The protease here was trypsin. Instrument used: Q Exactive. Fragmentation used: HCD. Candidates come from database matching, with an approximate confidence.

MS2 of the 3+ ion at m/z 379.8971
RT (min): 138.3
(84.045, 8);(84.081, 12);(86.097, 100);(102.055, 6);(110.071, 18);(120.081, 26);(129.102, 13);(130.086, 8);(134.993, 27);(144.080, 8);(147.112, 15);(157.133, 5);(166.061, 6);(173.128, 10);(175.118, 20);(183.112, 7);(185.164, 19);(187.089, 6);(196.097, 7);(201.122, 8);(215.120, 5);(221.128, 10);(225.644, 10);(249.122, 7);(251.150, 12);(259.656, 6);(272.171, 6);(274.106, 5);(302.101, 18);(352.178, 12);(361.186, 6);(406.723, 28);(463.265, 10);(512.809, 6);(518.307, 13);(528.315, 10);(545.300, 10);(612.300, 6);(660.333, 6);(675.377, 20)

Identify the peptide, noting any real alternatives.
LVLHFGPQVK, probability 0.99

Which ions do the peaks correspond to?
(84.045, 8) [imm Q-17];(84.081, 12) [imm K-17];(86.097, 100) [imm L/I];(102.055, 6) [?];(110.071, 18) [imm H];(120.081, 26) [imm F];(129.102, 13) [y1-18];(130.086, 8) [y1-17];(134.993, 27) [?];(144.080, 8) [?];(147.112, 15) [y1];(157.133, 5) [?];(166.061, 6) [?];(173.128, 10) [?];(175.118, 20) [?];(183.112, 7) [?];(185.164, 19) [a2];(187.089, 6) [?];(196.097, 7) [?];(201.122, 8) [?];(215.120, 5) [?];(221.128, 10) [?];(225.644, 10) [?];(249.122, 7) [?];(251.150, 12) [int(LH)];(259.656, 6) [?];(272.171, 6) [?];(274.106, 5) [?];(302.101, 18) [?];(352.178, 12) [?];(361.186, 6) [?];(406.723, 28) [y7(2+)];(463.265, 10) [y8(2+)];(512.809, 6) [?];(518.307, 13) [?];(528.315, 10) [y5];(545.300, 10) [?];(612.300, 6) [?];(660.333, 6) [?];(675.377, 20) [y6]

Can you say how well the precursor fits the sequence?
Calculated m/z: 379.8975; error: -1.0 ppm.

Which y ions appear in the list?
y1, y5, y6, y7 and y8.

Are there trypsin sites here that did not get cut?
Missed sites: 0.